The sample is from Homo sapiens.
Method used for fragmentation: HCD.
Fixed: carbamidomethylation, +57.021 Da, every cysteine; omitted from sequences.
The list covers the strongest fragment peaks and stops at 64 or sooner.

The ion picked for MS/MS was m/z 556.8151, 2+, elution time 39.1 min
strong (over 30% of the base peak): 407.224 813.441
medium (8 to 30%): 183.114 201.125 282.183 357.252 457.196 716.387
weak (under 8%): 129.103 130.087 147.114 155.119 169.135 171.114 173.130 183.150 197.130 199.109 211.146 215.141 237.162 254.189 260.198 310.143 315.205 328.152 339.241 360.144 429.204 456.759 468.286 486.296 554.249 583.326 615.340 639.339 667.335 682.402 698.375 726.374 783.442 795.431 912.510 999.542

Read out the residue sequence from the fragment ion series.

Given a precursor m/z of 556.8151 and a charge of 2+, the neutral mass equals 1111.616 Da.

Here is the y series, read from the C-terminus and starting from water plus a proton (19.018):
y1 147.114: +128.096 = K
y2 260.198: +113.084 = L/I
y3 357.252: +97.054 = P
y4 486.296: +129.044 = E
y5 615.340: +129.044 = E
y6 716.387: +101.047 = T
y7 813.441: +97.054 = P
y8 912.510: +99.069 = V
y9 999.542: +87.032 = S
From the last y ion up to MH+: 113.08 = L/I

LSVPTEEPLK, calculated mass 1111.612 Da, is the peptide that was matched. The masses do not tell L from I, so that choice is not read from the ladders.

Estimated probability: 99%
Peak identities: y1-H2O = 129.103, y1-NH3 = 130.087, y1 = 147.114, int. VP-CO = 169.135, int. PT-CO = 171.114, a2 = 173.130, b2-H2O = 183.114, int. PL-CO = 183.150, int. VP = 197.130, int. PT = 199.109, b2 = 201.125, int. PL = 211.146, y2 = 260.198, b3-H2O = 282.183, int. PTE-H2O = 310.143, int. PTE = 328.152, y3-H2O = 339.241, y3 = 357.252, int. TEE = 360.144, y7²⁺ = 407.224, y8²⁺ = 456.759, int. PTEE = 457.196, y4-H2O = 468.286, y4 = 486.296, int. PTEEP = 554.249, y5 = 615.340, int. PTEEPL = 667.335, y6-H2O = 698.375, y6 = 716.387, y7-H2O = 795.431, y7 = 813.441, y8 = 912.510, y9 = 999.542